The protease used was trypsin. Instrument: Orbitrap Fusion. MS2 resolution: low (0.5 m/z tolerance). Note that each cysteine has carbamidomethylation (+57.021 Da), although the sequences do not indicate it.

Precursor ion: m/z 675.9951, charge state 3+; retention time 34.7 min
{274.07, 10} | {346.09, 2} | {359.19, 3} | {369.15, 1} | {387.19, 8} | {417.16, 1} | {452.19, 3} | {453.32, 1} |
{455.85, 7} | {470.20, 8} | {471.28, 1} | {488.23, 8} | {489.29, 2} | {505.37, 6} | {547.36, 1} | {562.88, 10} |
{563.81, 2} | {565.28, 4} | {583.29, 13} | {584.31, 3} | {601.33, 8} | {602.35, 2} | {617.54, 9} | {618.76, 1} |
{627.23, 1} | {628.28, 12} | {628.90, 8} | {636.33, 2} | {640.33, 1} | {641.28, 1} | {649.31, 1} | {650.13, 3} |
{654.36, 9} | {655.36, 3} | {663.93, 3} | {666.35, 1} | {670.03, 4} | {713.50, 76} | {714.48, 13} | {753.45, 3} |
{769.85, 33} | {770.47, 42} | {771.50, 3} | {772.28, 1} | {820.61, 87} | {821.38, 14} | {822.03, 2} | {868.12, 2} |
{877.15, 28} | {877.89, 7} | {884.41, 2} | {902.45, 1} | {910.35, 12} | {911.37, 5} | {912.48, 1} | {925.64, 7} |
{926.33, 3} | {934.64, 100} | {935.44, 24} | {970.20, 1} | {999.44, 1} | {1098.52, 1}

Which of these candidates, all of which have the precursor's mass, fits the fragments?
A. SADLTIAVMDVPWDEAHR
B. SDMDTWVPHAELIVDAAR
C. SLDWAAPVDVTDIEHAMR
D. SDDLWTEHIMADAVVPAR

The peptide is SADLTIAVMDVPWDEAHR (A). Ion types: b and y; matched: 19 for A, 4 for B, 2 for C and 6 for D.

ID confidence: 0.99
Peak assignments:
y7: 910.35
y7++: 455.85
y8++: 505.37
y9++: 562.88
y10++: 628.28
y12++: 713.50
y13++: 769.85
y14++: 820.61
y15++: 877.15
y16++: 934.64
b3: 274.07
b4: 387.19
b5: 488.23
b6: 601.33
b9: 902.45
y16-H2O++: 925.64
b5-H2O: 470.20
b6-H2O: 583.29
b7-H2O: 654.36
b8-H2O: 753.45
b9-H2O: 884.41
a4: 359.19
parent-H2O+++: 670.03
b5-H2O M+1: 471.28
b5 M+1: 489.29
b6-H2O M+1: 584.31
b6 M+1: 602.35
b7-H2O M+1: 655.36
y7 M+1: 911.37